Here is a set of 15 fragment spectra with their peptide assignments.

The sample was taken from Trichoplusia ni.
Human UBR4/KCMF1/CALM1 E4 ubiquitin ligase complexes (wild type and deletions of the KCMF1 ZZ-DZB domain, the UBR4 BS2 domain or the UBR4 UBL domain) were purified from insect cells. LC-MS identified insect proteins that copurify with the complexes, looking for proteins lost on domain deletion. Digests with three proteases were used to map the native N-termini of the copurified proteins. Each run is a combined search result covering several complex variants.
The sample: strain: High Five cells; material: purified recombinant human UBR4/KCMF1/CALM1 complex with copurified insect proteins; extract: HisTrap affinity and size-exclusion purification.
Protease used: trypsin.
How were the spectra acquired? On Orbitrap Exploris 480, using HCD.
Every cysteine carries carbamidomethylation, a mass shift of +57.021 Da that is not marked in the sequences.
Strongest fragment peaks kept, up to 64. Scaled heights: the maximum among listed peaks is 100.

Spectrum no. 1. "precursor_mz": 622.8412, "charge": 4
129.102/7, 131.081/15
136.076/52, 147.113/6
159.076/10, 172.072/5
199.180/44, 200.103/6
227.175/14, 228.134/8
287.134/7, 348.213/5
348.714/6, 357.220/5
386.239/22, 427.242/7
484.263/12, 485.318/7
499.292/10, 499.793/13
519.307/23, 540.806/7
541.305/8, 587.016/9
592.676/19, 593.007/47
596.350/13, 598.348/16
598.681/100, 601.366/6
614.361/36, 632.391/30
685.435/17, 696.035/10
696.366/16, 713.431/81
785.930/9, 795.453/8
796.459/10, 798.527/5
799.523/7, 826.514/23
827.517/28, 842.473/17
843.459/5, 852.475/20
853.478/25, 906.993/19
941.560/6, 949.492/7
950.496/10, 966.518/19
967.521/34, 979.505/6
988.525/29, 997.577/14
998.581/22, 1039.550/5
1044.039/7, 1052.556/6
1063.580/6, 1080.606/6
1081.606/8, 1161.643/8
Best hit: LLSAQYELQERIDSLQSKPAAK
Confidence: very likely, 90%
Other possibilities: n/a
Peak annotations: {"136.076": "Imm-Y", "199.180": "a2", "988.525": "y17++", "386.239": "y4", "906.993": "y16++", "842.473": "y15++", "227.175": "b2", "785.930": "y14++", "287.134": "int SAQ", "1044.039": "y18-NH3++", "129.102": "y1-H2O", "601.366": "y6", "1052.556": "y18++", "147.113": "y1"}

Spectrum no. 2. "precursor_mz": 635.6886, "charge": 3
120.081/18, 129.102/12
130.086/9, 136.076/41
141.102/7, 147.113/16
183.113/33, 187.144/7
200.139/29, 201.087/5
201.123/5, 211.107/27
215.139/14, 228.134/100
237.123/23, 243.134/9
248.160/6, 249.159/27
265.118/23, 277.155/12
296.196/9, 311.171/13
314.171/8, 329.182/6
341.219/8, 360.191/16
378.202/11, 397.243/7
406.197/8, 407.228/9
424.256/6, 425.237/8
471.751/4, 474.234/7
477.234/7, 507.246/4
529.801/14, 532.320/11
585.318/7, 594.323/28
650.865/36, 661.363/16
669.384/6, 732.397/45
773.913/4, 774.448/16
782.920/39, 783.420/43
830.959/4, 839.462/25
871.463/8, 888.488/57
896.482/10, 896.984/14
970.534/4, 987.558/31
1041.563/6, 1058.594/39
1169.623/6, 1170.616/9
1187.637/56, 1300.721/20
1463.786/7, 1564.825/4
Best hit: LNLTYIEAVNLERQTK
Confidence: near certain, 99%
Other possibilities: n/a
Peak annotations: {"228.134": "b2", "888.488": "y7", "1187.637": "y10", "732.397": "y12++", "783.420": "y13++ M+1", "136.076": "Imm-Y", "782.920": "y13++", "1058.594": "y9", "650.865": "y11++", "987.558": "y8", "200.139": "a2", "594.323": "y10++", "249.159": "int YI-CO", "211.107": "b2-NH3", "839.462": "y14++", "237.123": "int TY-CO", "265.118": "int TY", "1300.721": "y11", "360.191": "int LTY-H2O", "774.448": "y6", "661.363": "y5", "147.113": "y1", "896.984": "y15++ M+1", "215.139": "int LT", "529.801": "y9++", "311.171": "int NLT-H2O", "277.155": "int YI", "129.102": "y1-H2O", "532.320": "y4", "378.202": "int LTY", "896.482": "y15++", "1170.616": "y10-NH3", "243.134": "int IE", "130.086": "y1-NH3", "341.219": "b3", "406.197": "int YIE", "871.463": "y7-NH3", "425.237": "b4-NH3", "314.171": "int IEA", "1463.786": "y12", "187.144": "int LT-CO", "585.318": "y10-H2O++", "477.234": "int YIEA", "329.182": "int NLT", "1041.563": "y9-NH3", "424.256": "b4-H2O", "248.160": "y2", "1169.623": "y10-H2O", "201.087": "int EA", "1564.825": "y13", "507.246": "int TYIE", "773.913": "y13-H2O++", "970.534": "y8-NH3"}

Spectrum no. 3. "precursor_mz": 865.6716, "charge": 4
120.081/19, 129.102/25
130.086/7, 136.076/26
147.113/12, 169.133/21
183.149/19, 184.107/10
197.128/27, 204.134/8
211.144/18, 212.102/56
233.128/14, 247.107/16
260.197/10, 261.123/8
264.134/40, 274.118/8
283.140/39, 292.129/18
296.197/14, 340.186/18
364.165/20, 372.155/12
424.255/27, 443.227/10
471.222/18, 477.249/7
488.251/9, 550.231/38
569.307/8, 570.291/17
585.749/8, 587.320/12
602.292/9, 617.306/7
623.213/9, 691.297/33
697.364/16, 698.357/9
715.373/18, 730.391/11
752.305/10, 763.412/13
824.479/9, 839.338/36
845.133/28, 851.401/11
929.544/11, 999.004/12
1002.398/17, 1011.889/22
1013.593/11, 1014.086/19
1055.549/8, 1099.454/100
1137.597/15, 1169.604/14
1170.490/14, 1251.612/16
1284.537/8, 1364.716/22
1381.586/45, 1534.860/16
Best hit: QYPVVQPGFVSFKPNYNIPNAPYSCDICGK
Confidence: near certain, 99%
Other possibilities: n/a
Peak annotations: {"1099.454": "y9", "212.102": "int PN", "1381.586": "y12", "264.134": "a2", "283.140": "int QPG", "550.231": "y9++", "839.338": "y7", "691.297": "y12++", "424.255": "int PVVQ", "197.128": "int PV", "136.076": "Imm-Y", "129.102": "y1-H2O", "169.133": "int PV-CO", "364.165": "y3", "120.081": "Imm-F", "183.149": "int IP-CO", "292.129": "b2", "211.144": "int IP", "471.222": "b4-NH3", "715.373": "b6", "1002.398": "y8", "570.291": "b5-NH3", "697.364": "b6-H2O", "296.197": "int PVV", "1170.490": "y10", "233.128": "int YP-CO", "147.113": "y1", "587.320": "b5", "372.155": "b3-NH3", "730.391": "b13-H2O++", "752.305": "y6", "184.107": "int PN-CO", "698.357": "b6-NH3", "623.213": "int PYSCD", "488.251": "b4", "602.292": "int PNYNI", "585.749": "y10++", "1284.537": "y11", "274.118": "b2-H2O", "204.134": "y2", "569.307": "b5-H2O", "261.123": "int YP", "477.249": "y4", "130.086": "y1-NH3"}

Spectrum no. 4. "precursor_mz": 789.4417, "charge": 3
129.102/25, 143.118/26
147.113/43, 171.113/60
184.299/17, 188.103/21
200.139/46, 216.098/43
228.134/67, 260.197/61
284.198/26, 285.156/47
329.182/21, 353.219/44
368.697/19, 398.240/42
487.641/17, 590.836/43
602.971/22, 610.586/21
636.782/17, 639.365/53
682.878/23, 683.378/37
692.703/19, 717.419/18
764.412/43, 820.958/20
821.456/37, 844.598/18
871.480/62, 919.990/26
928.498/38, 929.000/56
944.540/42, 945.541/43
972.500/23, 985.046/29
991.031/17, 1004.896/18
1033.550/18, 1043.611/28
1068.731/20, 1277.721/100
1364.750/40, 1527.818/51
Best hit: IGLNLNTLYSPHVNISQEILK
Confidence: near certain, 99%
Other possibilities: n/a
Peak annotations: {"1277.721": "y11", "228.134": "int LN", "871.480": "y15++", "260.197": "y2", "171.113": "b2", "929.000": "y16++ M+1", "639.365": "y11++", "1527.818": "y13", "285.156": "int GLN", "200.139": "int LN-CO", "590.836": "y10++", "764.412": "y13++", "945.541": "y8 M+1", "216.098": "int NT", "147.113": "y1", "944.540": "y8", "398.240": "b4", "1364.750": "y12", "928.498": "y16++", "683.378": "y12++ M+1", "821.456": "y14++ M+1", "985.046": "y17++", "1043.611": "y9", "919.990": "y16-NH3++", "143.118": "a2", "284.198": "b3", "129.102": "y1-H2O", "682.878": "y12++", "329.182": "int LNT", "188.103": "int NT-CO", "820.958": "y14++", "717.419": "y6", "1033.550": "y18-NH3++"}

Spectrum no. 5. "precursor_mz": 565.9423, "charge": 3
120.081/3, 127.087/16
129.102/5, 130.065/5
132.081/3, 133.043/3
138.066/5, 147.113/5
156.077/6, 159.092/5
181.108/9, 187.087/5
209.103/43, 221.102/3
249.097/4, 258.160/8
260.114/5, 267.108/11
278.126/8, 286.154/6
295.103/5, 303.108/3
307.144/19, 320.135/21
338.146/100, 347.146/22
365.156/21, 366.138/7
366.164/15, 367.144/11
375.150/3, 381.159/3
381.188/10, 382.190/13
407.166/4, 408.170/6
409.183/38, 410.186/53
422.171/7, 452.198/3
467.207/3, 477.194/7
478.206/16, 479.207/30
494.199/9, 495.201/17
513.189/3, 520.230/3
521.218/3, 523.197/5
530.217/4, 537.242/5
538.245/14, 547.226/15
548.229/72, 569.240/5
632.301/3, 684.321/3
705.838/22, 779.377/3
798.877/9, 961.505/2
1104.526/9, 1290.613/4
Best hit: VWTARTDSPLFDCK
Confidence: very likely, 90%
Other possibilities: n/a
Peak annotations: {"705.838": "y12++", "307.144": "y2", "381.188": "y6-H2O++", "798.877": "y13++", "258.160": "a2", "422.171": "y3", "286.154": "b2", "569.240": "y4", "159.092": "Imm-W", "147.113": "y1", "129.102": "y1-H2O", "120.081": "Imm-F", "779.377": "y6", "133.043": "Imm-C(cam)"}

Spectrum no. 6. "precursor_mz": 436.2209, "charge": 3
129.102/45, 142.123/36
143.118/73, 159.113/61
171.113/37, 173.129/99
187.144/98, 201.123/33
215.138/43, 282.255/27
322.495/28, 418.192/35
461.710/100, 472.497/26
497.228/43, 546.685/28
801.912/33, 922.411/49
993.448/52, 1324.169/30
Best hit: LTVASGGDSKKDE
Confidence: very likely, 90%
Other possibilities: n/a
Peak annotations: {"461.710": "y9++", "173.129": "int TV-CO", "187.144": "a2", "143.118": "int VA-CO", "993.448": "y10", "922.411": "y9", "497.228": "y10++", "215.138": "b2", "171.113": "int VA", "418.192": "y8++", "201.123": "int TV"}

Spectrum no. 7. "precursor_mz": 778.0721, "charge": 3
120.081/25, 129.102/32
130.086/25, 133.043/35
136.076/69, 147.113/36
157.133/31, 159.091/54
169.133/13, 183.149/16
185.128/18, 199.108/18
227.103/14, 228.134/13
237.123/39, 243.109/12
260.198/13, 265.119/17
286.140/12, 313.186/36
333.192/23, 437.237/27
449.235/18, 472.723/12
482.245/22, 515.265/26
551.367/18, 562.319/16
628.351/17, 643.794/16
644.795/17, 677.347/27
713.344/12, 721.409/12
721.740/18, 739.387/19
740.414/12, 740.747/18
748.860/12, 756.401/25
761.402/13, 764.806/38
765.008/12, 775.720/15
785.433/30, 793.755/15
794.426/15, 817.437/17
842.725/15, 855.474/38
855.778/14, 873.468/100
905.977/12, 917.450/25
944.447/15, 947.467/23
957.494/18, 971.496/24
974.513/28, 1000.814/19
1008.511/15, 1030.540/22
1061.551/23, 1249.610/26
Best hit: ALQMALQVVEGMSTPVDLSNTK
Confidence: very likely, 90%
Other possibilities: n/a
Peak annotations: {"873.468": "y8", "855.474": "b8", "147.113": "y1", "313.186": "b3", "129.102": "y1-H2O", "157.133": "a2", "974.513": "y9", "437.237": "y8++", "677.347": "y6", "1249.610": "y12", "515.265": "b5", "130.086": "y1-NH3", "756.401": "b7", "1061.551": "y10", "739.387": "b7-NH3", "449.235": "y4", "185.128": "b2", "957.494": "y9-NH3", "628.351": "b6", "562.319": "y5", "286.140": "int VEG"}

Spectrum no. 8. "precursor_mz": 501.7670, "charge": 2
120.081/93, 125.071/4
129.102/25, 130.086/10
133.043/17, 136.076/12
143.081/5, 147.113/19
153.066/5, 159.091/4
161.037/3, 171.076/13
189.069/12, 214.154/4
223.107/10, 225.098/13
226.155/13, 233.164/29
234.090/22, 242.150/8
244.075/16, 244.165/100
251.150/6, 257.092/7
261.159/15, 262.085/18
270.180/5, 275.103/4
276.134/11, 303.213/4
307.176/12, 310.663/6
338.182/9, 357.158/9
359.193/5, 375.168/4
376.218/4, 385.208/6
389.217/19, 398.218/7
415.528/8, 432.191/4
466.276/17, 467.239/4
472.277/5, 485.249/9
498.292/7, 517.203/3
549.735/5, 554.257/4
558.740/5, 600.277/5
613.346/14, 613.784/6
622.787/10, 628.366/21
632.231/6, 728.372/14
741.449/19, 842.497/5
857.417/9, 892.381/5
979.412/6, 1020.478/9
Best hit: CTLGVLDPK
Confidence: near certain, 99%
Other possibilities: n/a
Peak annotations: {"244.165": "y2", "129.102": "y1-H2O", "234.090": "a2", "628.366": "y6", "147.113": "y1", "741.449": "y7", "262.085": "b2", "133.043": "a1", "244.075": "b2-H2O", "226.155": "y2-H2O", "130.086": "y1-NH3", "357.158": "b3-H2O", "385.208": "int GVLD", "842.497": "y8", "472.277": "y4", "359.193": "y3", "270.180": "int LGV", "432.191": "b4", "375.168": "b3"}

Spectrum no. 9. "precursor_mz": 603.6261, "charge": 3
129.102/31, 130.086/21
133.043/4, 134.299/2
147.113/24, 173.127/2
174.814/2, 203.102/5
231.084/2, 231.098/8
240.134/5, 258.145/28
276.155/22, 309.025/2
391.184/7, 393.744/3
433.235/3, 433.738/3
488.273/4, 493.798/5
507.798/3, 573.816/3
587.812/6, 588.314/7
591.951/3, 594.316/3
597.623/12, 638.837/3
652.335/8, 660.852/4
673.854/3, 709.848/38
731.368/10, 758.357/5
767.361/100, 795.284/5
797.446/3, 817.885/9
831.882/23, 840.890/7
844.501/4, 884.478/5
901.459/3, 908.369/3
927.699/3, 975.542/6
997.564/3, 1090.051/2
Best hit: IARRMSVSICEDDEK
Confidence: near certain, 99%
Other possibilities: n/a
Peak annotations: {"767.361": "b13++", "709.848": "b12++", "129.102": "y1-H2O", "258.145": "y2-H2O", "147.113": "y1", "831.882": "b14++", "276.155": "y2", "130.086": "y1-NH3", "597.623": "p-H2O+++", "652.335": "b11++", "588.314": "b10++ M+1", "391.184": "y3", "587.812": "b10++", "884.478": "b8-NH3", "795.284": "y6", "758.357": "b13-H2O++", "133.043": "Imm-C(cam)", "908.369": "y7", "797.446": "b7-NH3", "997.564": "b9-NH3", "507.798": "b9++"}

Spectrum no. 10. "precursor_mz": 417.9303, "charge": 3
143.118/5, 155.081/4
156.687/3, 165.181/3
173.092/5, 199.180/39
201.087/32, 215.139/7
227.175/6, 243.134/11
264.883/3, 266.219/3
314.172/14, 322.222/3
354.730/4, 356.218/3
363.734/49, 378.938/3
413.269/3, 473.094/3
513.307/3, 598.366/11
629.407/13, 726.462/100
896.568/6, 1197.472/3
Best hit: LLEAVPGIRVGK
Confidence: very likely, 90%
Other possibilities: n/a
Peak annotations: {"726.462": "y7", "363.734": "y7++", "199.180": "a2", "201.087": "int EA", "314.172": "int LEA", "629.407": "y6", "243.134": "int LE", "215.139": "int LE-CO", "227.175": "b2", "896.568": "y9", "173.092": "int EA-CO", "155.081": "int PG", "513.307": "y10++", "356.218": "b3", "413.269": "y8++"}

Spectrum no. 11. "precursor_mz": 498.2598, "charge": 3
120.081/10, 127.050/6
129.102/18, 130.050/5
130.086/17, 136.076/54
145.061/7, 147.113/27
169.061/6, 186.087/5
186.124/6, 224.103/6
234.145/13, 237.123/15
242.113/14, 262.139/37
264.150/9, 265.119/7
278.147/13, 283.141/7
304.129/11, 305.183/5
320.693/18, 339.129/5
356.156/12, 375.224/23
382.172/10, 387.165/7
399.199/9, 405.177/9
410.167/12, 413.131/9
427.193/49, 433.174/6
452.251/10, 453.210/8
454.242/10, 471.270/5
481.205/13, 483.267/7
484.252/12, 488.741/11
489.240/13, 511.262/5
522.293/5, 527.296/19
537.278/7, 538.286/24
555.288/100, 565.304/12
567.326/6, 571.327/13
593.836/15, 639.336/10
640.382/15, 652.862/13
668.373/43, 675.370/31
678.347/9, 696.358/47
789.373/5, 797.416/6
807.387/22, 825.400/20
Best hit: TPREAIEGTYIDK
Confidence: near certain, 99%
Other possibilities: n/a
Peak annotations: {"555.288": "b5", "136.076": "Imm-Y", "696.358": "y6", "668.373": "b6", "262.139": "y2", "147.113": "y1", "538.286": "y4", "375.224": "y3", "807.387": "y7-H2O", "825.400": "y7", "527.296": "a5", "129.102": "y1-H2O", "130.086": "y1-NH3", "640.382": "a6", "237.123": "int TY-CO", "278.147": "b5++", "484.252": "b4", "454.242": "int PREA", "639.336": "y5", "678.347": "y6-H2O", "537.278": "b5-H2O", "265.119": "int TY", "797.416": "b7", "567.326": "int PREAI"}

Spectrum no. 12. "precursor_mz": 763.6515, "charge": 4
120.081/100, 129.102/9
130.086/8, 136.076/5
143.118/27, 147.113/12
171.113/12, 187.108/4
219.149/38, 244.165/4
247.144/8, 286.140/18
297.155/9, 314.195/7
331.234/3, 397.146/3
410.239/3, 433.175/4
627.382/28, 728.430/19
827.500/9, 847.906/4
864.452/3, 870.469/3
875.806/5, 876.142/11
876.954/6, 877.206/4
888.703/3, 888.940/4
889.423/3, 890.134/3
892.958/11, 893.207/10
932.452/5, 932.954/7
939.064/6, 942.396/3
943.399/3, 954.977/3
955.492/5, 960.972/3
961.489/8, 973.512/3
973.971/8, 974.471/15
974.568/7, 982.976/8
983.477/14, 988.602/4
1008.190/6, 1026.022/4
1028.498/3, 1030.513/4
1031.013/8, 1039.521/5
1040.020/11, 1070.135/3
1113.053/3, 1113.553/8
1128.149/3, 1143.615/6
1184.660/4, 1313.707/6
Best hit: AVDVGTIRYPAPAGGHADDTIFVTPAQLAK
Confidence: very likely, 90%
Other possibilities: n/a
Peak annotations: {"120.081": "Imm-F", "219.149": "int FV-CO", "627.382": "y6", "143.118": "a2", "728.430": "y7", "286.140": "b3", "974.471": "b20-NH3++", "983.477": "b20++ M+1", "147.113": "y1", "171.113": "b2", "1040.020": "b21++ M+1", "827.500": "y8", "129.102": "y1-H2O", "297.155": "int PAQ", "973.971": "b20-H2O++", "247.144": "int FV", "1113.553": "b22++ M+1", "1031.013": "b21-NH3++", "982.976": "b20++", "130.086": "y1-NH3", "974.568": "y9", "932.954": "b19++ M+1", "314.195": "y6++", "1143.615": "b11", "932.452": "b19++", "1039.521": "b21++", "136.076": "Imm-Y", "1030.513": "b21-H2O++", "1113.053": "b22++", "331.234": "y3", "410.239": "int PAQL"}

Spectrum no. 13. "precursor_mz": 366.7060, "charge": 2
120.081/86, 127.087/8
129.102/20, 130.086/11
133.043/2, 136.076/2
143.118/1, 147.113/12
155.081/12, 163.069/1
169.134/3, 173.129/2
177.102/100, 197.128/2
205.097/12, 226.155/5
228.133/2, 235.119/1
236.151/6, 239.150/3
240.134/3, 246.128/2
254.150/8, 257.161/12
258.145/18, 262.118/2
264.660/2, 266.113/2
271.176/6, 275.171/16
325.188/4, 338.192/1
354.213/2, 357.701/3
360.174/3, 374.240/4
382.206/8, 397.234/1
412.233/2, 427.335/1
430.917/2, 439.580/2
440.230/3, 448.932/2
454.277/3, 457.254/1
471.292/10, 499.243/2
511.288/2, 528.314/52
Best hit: GFGPVQK
Confidence: near certain, 99%
Other possibilities: n/a
Peak annotations: {"177.102": "a2", "120.081": "Imm-F", "528.314": "y5", "129.102": "y1-H2O", "258.145": "y2-NH3", "275.171": "y2", "155.081": "int GP", "205.097": "b2", "147.113": "y1", "257.161": "y2-H2O", "130.086": "y1-NH3", "471.292": "y4", "254.150": "int GPV", "382.206": "int GPVQ", "127.087": "int GP-CO", "236.151": "y4++", "374.240": "y3", "325.188": "int PVQ", "357.701": "p-H2O++", "440.230": "b5-H2O", "169.134": "int PV-CO", "262.118": "b3", "197.128": "int PV", "228.133": "int VQ", "264.660": "y5++", "511.288": "y5-NH3", "338.192": "y6++"}

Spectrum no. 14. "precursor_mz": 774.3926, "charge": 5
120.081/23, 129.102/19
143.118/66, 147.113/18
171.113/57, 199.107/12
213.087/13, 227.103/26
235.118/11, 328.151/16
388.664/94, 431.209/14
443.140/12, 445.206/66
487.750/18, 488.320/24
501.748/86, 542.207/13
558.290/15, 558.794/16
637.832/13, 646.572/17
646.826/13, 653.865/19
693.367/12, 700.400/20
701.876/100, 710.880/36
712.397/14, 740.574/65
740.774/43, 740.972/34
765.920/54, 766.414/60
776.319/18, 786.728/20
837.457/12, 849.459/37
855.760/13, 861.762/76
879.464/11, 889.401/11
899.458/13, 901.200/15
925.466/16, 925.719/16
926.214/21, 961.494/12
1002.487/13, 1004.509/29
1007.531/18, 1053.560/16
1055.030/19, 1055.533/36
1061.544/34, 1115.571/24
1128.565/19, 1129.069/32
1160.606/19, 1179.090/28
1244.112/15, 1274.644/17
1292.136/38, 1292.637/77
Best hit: VAPDDDVPHLLLPETFTSYMFRSTKPNQNFFIK
Confidence: very likely, 90%
Other possibilities: n/a
Peak annotations: {"1292.637": "y21++ M+1", "861.762": "y21+++", "143.118": "a2", "171.113": "b2", "1292.136": "y21++", "1055.533": "y17++ M+1", "1129.069": "y18++ M+1", "1004.509": "y16++", "1179.090": "y19++", "120.081": "Imm-F", "1055.030": "y17++", "1128.565": "y18++", "129.102": "y1-H2O", "147.113": "y1", "1007.531": "y8", "328.151": "int PET", "899.458": "y22+++", "542.207": "int PDDDV", "443.140": "int PDDD", "879.464": "y14++"}

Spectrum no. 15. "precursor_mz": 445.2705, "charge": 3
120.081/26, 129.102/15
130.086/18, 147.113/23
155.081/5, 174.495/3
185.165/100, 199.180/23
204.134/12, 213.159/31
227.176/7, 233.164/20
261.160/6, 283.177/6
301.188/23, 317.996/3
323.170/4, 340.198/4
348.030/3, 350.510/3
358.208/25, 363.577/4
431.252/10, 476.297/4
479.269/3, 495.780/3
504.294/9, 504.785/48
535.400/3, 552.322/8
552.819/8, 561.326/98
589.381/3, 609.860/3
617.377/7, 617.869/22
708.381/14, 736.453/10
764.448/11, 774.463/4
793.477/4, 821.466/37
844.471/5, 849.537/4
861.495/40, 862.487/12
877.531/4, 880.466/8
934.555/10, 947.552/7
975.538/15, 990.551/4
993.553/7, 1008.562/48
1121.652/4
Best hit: VLLFSRLFGPGK
Confidence: near certain, 99%
Other possibilities: n/a
Peak annotations: {"185.165": "a2", "561.326": "y10++", "504.785": "y9++", "1008.562": "y9", "861.495": "y8", "213.159": "b2", "120.081": "Imm-F", "358.208": "y4", "301.188": "y3", "147.113": "y1", "199.180": "int LL-CO", "617.869": "y11++", "233.164": "int LF-CO", "130.086": "y1-NH3", "129.102": "y1-H2O", "204.134": "y2", "431.252": "y8++", "504.294": "int LFSR", "552.819": "y10-NH3++", "552.322": "y10-H2O++", "227.176": "int LL", "283.177": "y3-H2O", "261.160": "int LF", "155.081": "int GP", "844.471": "y8-NH3", "990.551": "y9-H2O", "1121.652": "y10", "340.198": "y4-H2O", "774.463": "y7", "495.780": "y9-H2O++"}